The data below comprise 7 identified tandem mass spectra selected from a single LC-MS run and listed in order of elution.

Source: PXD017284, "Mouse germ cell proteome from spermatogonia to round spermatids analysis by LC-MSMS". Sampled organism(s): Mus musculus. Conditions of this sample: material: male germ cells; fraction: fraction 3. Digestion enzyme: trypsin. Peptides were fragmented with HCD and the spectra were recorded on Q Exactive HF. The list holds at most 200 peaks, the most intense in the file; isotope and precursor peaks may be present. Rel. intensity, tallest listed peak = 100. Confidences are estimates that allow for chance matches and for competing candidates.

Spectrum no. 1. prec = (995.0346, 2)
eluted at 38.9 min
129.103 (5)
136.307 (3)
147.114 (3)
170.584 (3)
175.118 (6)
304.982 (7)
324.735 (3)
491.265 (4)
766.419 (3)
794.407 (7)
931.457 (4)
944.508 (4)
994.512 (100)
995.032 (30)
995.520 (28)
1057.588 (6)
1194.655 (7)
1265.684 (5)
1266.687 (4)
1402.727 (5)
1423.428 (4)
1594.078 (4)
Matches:
  KLQSEHAHLEATINQLR with an M+1 precursor (fairly confident, 90%)
Modified residues: none
Chemical formula: C85H142N28O27
Order taken from the database: K1-E5, E10-L16
Identified fragments: 175.118: y1; 944.508: y8; 1057.588: y9; 1194.655: y10; 1265.684: y11; 1402.727: y12; 794.407: b7; 931.457: b8; 1266.687: y11 iso1

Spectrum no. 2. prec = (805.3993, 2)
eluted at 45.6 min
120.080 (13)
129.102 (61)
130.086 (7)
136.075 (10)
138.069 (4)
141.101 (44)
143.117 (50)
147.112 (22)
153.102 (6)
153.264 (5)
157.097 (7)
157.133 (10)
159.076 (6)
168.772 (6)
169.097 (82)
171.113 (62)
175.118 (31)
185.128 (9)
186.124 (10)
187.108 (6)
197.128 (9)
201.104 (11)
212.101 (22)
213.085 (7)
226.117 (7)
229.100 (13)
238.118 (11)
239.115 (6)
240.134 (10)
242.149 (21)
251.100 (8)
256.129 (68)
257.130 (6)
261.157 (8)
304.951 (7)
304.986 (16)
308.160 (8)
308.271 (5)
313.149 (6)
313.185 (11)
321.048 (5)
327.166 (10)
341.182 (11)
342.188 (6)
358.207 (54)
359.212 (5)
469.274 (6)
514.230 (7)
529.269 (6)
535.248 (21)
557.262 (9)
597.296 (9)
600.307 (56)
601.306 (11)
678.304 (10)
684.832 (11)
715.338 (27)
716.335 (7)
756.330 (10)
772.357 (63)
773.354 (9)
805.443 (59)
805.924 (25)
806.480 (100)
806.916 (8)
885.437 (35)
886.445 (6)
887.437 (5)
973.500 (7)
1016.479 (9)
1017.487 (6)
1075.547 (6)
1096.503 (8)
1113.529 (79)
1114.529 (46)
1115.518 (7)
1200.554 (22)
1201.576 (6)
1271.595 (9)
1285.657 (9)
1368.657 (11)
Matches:
  GIAPASPMLGN[+0.9840]AGNPNK (confident, 99%)
Modified residues: deamidation on N11
Chemical formula: C68H112N20O23S
Precursor error: -5.6 ppm
Order taken from the database: G1-I2, G13-N14
Identified fragments: 147.112: y1; 261.157: y2; 358.207: y3; 529.269: y5; 600.307: y6; 715.338: y7; 772.357: y8; 885.437: y9; 1016.479: y10; 1113.529: y11; 557.262: y11++; 1200.554: y12; 1271.595: y13; 1368.657: y14; 684.832: y14++; 171.113: b2; 242.149: b3; 129.102: y1-H2O; 130.086: y1-NH3; 341.182: y3-NH3; 1096.503: y11-NH3; 153.102: b2-H2O; 143.117: a2; 141.101: int(AP-CO); 157.133: int(IA-CO); 159.076: int(AS); 169.097: int(AP); 185.128: int(IA); 201.104: int(PM-CO); 212.101: int(NP); 229.100: int(PM); 238.118: int(PAS-H2O); 240.134: int(APA); 256.129: int(PAS); 327.166: int(APAS); 514.230: int(PMLGN[+0.9840]); 257.130: int(PAS) iso1; 342.188: y3-NH3 iso1; 359.212: y3 iso1; 601.306: y6 iso1; 716.335: y7 iso1; 773.354: y8 iso1; 886.445: y9 iso1; 1017.487: y10 iso1; 1114.529: y11 iso1

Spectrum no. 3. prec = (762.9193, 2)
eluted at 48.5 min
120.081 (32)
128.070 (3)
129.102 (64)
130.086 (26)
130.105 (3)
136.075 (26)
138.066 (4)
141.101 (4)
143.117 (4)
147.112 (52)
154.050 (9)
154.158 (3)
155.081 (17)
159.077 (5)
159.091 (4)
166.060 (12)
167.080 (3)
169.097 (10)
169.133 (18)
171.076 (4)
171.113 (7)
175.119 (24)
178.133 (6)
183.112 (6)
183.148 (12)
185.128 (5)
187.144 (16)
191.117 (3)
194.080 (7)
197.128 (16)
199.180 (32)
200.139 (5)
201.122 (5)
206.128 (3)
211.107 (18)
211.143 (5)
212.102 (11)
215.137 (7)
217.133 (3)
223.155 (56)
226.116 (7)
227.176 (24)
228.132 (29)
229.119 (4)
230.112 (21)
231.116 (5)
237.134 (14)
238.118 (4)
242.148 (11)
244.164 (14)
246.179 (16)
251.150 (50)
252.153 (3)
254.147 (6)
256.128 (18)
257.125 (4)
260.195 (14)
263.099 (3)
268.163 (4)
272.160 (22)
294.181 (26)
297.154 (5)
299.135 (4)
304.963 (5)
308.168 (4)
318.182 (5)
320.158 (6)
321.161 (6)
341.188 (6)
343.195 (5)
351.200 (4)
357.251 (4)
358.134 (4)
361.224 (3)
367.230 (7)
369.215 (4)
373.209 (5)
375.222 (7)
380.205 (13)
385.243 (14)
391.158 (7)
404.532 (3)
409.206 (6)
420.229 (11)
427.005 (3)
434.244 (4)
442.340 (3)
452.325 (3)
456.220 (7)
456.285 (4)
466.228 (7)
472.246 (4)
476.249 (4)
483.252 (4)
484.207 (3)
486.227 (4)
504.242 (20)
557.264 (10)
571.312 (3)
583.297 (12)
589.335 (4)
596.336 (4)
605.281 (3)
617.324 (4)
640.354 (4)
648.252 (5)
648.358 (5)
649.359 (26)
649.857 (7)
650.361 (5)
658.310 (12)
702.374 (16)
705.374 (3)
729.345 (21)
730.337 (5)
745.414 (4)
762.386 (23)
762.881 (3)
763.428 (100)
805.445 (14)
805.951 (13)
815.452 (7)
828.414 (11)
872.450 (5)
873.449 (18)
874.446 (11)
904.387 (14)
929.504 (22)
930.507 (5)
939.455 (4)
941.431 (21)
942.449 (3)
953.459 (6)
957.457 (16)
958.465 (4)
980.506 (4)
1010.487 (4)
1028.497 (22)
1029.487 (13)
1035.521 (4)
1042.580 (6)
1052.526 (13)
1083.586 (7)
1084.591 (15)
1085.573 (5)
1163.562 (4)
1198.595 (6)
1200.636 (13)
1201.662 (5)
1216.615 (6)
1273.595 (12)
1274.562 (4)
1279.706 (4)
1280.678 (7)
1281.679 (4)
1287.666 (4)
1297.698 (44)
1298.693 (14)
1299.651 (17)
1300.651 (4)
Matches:
  VQPGTLNLNNEVVK (confident, 99%)
Modified residues: none
Chemical formula: C66H113N19O22
Precursor error: -4.4 ppm
Order taken from the database: V1-Q2, G4-T5, N9-V12
Identified fragments: 147.112: y1; 246.179: y2; 702.374: y6; 815.452: y7; 929.504: y8; 1042.580: y9; 1200.636: y11; 1297.698: y12; 649.359: y12++; 228.132: b2; 483.252: b5; 596.336: b6; 129.102: y1-H2O; 130.086: y1-NH3; 456.285: y4-H2O; 571.312: y5-NH3; 1279.706: y12-H2O; 1280.678: y12-NH3; 640.354: y12-H2O++; 211.107: b2-NH3; 466.228: b5-NH3; 805.445: b8-H2O; 1163.562: b11-NH3; 200.139: a2; 238.118: int(PGT-H2O); 254.147: int(GTL-H2O); 256.128: int(PGT); 272.160: int(GTL); 358.134: int(NNE); 456.220: int(NLNN); 130.105: y1-H2O iso1; 649.857: y12++ iso1; 650.361: y12++ iso2; 930.507: y8 iso1; 1281.679: y12-NH3 iso1; 1298.693: y12 iso1

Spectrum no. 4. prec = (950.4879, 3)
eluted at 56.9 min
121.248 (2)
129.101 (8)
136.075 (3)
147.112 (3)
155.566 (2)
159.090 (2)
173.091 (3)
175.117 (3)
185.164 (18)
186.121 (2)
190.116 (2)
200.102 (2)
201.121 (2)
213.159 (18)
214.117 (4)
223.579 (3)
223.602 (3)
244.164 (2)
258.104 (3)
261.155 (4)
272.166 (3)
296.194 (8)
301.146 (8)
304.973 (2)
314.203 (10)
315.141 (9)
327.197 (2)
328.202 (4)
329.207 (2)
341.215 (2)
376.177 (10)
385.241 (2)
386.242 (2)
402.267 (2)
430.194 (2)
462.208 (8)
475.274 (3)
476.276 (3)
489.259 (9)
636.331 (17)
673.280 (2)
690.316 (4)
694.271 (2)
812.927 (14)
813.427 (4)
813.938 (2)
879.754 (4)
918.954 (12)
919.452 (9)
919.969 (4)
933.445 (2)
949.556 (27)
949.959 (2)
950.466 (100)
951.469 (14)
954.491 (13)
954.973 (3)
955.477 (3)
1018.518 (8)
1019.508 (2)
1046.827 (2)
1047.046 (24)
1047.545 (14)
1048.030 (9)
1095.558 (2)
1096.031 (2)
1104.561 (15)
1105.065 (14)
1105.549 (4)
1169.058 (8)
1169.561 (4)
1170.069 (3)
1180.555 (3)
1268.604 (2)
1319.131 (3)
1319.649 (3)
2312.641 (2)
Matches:
  IVTAQEN[+0.9840]GKAPDVQTVAGEVMGPQRPR (fairly confident, 90%)
Modified residues: deamidation on N7
Chemical formula: C120H201N37O41S
Precursor error: -2.9 ppm
Order taken from the database: I1-V2, P11-D12, V13-G22, P23-R25
Identified fragments: 175.117: y1; 272.166: y2; 327.197: y5++; 812.927: y15++; 918.954: y17++; 954.491: y18++; 1018.518: y19++; 1047.046: y20++; 1104.561: y21++; 1169.058: y22++; 1268.604: y24++; 1319.131: y25++; 213.159: b2; 314.203: b3; 385.241: b4; 1095.558: y21-H2O++; 1096.031: y21-NH3++; 296.194: b3-H2O; 185.164: a2; 173.091: int(TA); 186.121: int(GK); 200.102: int(AQ); 201.121: int(VT); 258.104: int(QE); 301.146: int(TAQ); 813.427: y15++ iso1; 919.452: y17++ iso1; 1047.545: y20++ iso1; 1105.065: y21++ iso1; 1169.561: y22++ iso1; 1170.069: y22++ iso2

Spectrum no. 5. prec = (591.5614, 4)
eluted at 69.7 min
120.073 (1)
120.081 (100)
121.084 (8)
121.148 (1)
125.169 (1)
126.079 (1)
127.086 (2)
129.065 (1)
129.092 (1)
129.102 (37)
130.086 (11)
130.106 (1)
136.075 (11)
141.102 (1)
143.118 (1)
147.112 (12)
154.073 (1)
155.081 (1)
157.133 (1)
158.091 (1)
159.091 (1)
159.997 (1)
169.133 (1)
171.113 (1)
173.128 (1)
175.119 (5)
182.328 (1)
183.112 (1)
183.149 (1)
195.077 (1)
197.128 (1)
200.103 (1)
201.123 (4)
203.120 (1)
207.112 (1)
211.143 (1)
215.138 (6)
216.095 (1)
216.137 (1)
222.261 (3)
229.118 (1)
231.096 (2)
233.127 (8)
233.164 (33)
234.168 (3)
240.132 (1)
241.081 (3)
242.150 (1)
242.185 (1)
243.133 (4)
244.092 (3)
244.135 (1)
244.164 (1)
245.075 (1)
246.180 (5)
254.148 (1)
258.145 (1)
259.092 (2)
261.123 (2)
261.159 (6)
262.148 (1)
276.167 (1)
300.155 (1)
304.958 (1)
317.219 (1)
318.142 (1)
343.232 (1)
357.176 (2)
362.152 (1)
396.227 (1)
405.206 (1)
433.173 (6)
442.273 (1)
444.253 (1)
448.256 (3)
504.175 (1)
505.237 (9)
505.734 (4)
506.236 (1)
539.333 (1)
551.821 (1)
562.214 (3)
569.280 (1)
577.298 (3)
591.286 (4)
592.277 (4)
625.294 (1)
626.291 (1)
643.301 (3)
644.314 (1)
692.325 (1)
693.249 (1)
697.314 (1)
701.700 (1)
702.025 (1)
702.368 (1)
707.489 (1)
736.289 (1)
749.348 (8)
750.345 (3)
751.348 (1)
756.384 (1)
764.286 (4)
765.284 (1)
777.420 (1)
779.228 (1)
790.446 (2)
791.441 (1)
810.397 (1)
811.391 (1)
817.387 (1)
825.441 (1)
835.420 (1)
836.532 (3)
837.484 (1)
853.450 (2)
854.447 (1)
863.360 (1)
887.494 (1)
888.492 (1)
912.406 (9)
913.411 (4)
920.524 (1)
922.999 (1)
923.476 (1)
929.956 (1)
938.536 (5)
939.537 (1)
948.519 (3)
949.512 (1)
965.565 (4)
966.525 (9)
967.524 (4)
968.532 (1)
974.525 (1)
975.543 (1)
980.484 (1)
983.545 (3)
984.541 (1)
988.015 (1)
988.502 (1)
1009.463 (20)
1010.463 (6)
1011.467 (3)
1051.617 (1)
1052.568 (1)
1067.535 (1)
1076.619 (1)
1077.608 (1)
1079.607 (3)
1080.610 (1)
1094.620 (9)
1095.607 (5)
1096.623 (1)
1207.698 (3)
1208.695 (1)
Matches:
  FLEEEVRPLLKPYGN[+0.9840]EMAVK (fairly confident, 85%)
  other (doubtful, 15%)
Modified residues: deamidation on N15
Chemical formula: C108H171N25O32S
Precursor error: -3.3 ppm
Order taken from the database: F1-L2, E5-L10
Identified fragments: 147.112: y1; 246.180: y2; 317.219: y3; 448.256: y4; 577.298: y5; 692.325: y6; 749.348: y7; 912.406: y8; 1009.463: y9; 505.237: y9++; 569.280: y10++; 922.999: y16++; 701.700: y18+++; 261.159: b2; 129.102: y1-H2O; 130.086: y1-NH3; 233.164: a2; 143.118: int(AV-CO); 171.113: int(AV); 183.149: int(PL-CO); 201.123: int(EV-CO); 211.143: int(PL); 215.138: int(LE-CO); 229.118: int(EV); 231.096: int(EE-CO); 233.127: int(PY-CO); 241.081: int(EE-H2O); 242.185: int(LK); 243.133: int(LE); 245.075: int(N[+0.9840]E); 259.092: int(EE); 261.123: int(PY); 318.142: int(PYG); 433.173: int(PYGN[+0.9840]); 562.214: int(PYGN[+0.9840]E); 693.249: int(PYGN[+0.9840]EM); 120.081: imm(F); 136.075: imm(Y); 121.084: imm(F) iso1; 130.106: y1-H2O iso1; 234.168: a2 iso1; 244.135: int(LE) iso1; 505.734: y9++ iso1; 506.236: y9++ iso2; 750.345: y7 iso1; 751.348: y7 iso2; 913.411: y8 iso1; 1010.463: y9 iso1; 1011.467: y9 iso2

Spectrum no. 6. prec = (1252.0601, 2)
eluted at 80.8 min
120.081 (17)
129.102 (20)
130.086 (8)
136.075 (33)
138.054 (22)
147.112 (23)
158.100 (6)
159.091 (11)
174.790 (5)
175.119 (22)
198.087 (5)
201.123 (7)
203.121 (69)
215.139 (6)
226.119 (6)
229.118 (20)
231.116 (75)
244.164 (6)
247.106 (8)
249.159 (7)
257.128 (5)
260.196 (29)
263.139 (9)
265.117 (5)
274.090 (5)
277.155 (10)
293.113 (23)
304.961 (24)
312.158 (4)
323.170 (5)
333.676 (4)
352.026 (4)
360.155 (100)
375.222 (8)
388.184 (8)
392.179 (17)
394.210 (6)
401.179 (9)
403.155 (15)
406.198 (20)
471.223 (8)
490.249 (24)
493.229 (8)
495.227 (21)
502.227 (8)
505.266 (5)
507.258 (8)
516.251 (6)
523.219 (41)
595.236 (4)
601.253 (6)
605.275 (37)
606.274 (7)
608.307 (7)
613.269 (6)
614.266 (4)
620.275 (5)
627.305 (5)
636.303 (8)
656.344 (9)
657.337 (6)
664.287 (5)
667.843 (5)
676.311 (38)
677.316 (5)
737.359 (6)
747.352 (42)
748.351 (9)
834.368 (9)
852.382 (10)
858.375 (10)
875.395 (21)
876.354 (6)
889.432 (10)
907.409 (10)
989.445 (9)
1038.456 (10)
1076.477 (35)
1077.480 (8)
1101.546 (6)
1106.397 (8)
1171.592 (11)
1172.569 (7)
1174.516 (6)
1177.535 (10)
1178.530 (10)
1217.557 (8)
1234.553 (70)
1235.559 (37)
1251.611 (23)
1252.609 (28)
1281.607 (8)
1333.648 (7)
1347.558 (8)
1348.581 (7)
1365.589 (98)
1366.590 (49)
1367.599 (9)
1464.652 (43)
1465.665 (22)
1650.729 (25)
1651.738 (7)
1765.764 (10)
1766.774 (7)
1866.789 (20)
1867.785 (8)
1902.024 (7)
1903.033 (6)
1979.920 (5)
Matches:
  MVEYLTDWVMGTSNQAADDDIK with an M+1 precursor (confident, 99%)
Modified residues: none
Chemical formula: C107H164N26O39S2
Order taken from the database: M1-V2
Identified fragments: 147.112: y1; 260.196: y2; 375.222: y3; 490.249: y4; 605.275: y5; 676.311: y6; 747.352: y7; 875.395: y8; 989.445: y9; 1076.477: y10; 1177.535: y11; 1234.553: y12; 1365.589: y13; 1464.652: y14; 1650.729: y15; 1765.764: y16; 1866.789: y17; 1979.920: y18; 231.116: b2; 360.155: b3; 523.219: b4; 636.303: b5; 737.359: b6; 852.382: b7; 1038.456: b8; 129.102: y1-H2O; 130.086: y1-NH3; 858.375: y8-NH3; 1347.558: y13-H2O; 1348.581: y13-NH3; 834.368: b7-H2O; 203.121: a2; 495.227: a4; 608.307: a5; 201.123: int(VE-CO); 215.139: int(LT); 229.118: int(VE); 249.159: int(YL-CO); 265.117: int(EY-CO); 277.155: int(YL); 293.113: int(EY); 388.184: int(EYL-H2O); 392.179: int(VEY); 401.179: int(DWV); 406.198: int(EYL); 493.229: int(YLTD); 502.227: int(TDWV); 505.266: int(VEYL); 136.075: imm(Y); 159.091: imm(W); 606.274: y5 iso1; 677.316: y6 iso1; 748.351: y7 iso1; 1077.480: y10 iso1; 1178.530: y11 iso1; 1235.559: y12 iso1; 1366.590: y13 iso1; 1367.599: y13 iso2; 1465.665: y14 iso1; 1651.738: y15 iso1; 1766.774: y16 iso1; 1867.785: y17 iso1

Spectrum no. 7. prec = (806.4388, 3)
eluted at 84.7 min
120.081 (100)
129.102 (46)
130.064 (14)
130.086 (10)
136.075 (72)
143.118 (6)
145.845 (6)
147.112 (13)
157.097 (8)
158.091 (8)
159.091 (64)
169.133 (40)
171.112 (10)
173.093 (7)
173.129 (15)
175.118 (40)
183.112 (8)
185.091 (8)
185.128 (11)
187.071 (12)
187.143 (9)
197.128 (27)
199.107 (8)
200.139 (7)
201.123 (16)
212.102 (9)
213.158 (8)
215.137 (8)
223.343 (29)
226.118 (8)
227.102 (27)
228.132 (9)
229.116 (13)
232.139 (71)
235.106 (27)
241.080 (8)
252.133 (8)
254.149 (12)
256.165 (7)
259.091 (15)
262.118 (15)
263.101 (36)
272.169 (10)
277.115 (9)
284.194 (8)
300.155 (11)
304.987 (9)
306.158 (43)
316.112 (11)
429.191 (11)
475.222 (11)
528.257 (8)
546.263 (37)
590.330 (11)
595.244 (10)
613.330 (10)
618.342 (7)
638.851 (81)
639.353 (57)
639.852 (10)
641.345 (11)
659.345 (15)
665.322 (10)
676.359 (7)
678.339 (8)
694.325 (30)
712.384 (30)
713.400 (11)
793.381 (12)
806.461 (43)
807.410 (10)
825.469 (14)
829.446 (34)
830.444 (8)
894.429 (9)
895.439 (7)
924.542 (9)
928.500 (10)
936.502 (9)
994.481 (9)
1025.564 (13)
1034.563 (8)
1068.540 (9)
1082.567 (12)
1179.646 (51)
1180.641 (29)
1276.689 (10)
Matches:
  LGEELVAIVESPPGPVGLLAAGDGR with an M+1 precursor (confident, 99%)
Modified residues: none
Chemical formula: C107H178N28O35
Order taken from the database: L1-G2, L5-V6, E10-S11, P13-G14, G17-L18, A21-D23
Identified fragments: 175.118: y1; 232.139: y2; 475.222: y5; 546.263: y6; 659.345: y7; 829.446: y9; 928.500: y10; 1025.564: y11; 1179.646: y13; 590.330: y13++; 1276.689: y14; 638.851: y14++; 171.112: b2; 300.155: b3; 429.191: b4; 641.345: b6; 712.384: b7; 825.469: b8; 924.542: b9; 158.091: y1-NH3; 528.257: y6-H2O; 143.118: a2; 252.133: int(PPG); 254.149: int(GPV); 256.165: int(LAA); 284.194: int(LVA); 316.112: int(GEE); 639.353: y14++ iso1; 639.852: y14++ iso2; 830.444: y9 iso1; 1180.641: y13 iso1